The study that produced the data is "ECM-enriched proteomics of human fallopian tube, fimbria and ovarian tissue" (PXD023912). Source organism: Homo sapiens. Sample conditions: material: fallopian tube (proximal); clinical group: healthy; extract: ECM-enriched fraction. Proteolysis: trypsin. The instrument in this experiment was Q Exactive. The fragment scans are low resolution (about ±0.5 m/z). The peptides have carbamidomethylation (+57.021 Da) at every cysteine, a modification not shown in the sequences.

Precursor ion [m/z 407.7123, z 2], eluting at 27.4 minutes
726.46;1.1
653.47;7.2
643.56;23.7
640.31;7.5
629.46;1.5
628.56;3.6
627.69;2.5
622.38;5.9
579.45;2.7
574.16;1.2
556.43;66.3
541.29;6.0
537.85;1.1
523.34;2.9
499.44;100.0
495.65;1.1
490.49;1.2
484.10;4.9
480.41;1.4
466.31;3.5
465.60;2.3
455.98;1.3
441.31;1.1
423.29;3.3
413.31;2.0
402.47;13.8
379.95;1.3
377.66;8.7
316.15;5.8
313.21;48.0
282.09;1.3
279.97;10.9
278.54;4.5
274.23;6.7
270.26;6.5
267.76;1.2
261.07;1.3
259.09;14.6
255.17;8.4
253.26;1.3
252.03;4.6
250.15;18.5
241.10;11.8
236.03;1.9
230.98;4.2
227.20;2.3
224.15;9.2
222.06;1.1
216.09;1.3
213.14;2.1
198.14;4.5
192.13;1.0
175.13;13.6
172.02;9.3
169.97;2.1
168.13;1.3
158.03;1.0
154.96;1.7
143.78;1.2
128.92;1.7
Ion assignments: y1+ at 175.13; y2+ at 274.23; y4+ at 402.47; y5+ at 499.44; y5++ at 250.15; y6+ at 556.43; y7+ at 643.56; b2+ at 172.02; b3+ at 259.09; b4+ at 316.15; b6+ at 484.10; b7+ at 541.29; b8+ at 640.31; y3-H2O+ at 313.21; b3-H2O+ at 241.10; b6-H2O+ at 466.31; b7-H2O+ at 523.34; b8-H2O+ at 622.38
Assignment: (+43.01)-GASGPAGVR
Match confidence: 85%
Alternatives: -
Formula: C32H55N13O12 | Precursor mass error: +0.9 ppm | Explained intensity: 75% | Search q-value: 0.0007 | Protein's organism: Homo sapiens | Stretches of unproven order: G1-A2